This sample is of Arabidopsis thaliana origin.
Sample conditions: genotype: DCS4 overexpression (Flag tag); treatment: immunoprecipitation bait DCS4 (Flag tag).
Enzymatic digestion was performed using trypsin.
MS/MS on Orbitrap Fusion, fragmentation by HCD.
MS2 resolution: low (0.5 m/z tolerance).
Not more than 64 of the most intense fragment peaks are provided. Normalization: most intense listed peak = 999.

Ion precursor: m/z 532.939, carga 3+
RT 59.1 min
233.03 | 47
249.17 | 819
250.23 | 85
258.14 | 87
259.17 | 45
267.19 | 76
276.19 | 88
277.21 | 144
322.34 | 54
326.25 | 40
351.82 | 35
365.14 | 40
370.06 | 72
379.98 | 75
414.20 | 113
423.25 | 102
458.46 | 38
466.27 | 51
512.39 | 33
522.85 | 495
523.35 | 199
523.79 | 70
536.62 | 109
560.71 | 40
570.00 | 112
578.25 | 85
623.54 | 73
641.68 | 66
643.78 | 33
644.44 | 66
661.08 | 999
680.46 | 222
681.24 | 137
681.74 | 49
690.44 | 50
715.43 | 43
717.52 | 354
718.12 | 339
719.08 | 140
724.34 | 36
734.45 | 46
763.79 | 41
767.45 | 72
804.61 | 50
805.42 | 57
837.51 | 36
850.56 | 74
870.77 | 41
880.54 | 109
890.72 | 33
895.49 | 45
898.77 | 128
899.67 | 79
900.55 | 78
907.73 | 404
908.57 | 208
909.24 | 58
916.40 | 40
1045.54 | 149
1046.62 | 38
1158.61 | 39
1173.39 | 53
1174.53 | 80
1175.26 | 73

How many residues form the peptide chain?
Residue count: 14.

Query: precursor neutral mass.
Subtract 1.00728 from the m/z and multiply the result by 3: 1595.795 Da.

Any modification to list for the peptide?
None to report.

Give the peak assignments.
249.17 → a2
258.14 → y2-H2O
276.19 → y2
277.21 → b2
423.25 → y3
522.85 → y10++
661.08 → y12++
680.46 → y6
690.44 → b5
717.52 → y13++
850.56 → y8
907.73 → y9
908.57 → y9 isotope
1174.53 → b11

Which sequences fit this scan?
YLFEHGGIGSLFEK
Match confidence: near certain

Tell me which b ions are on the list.
b2, b5 and b11.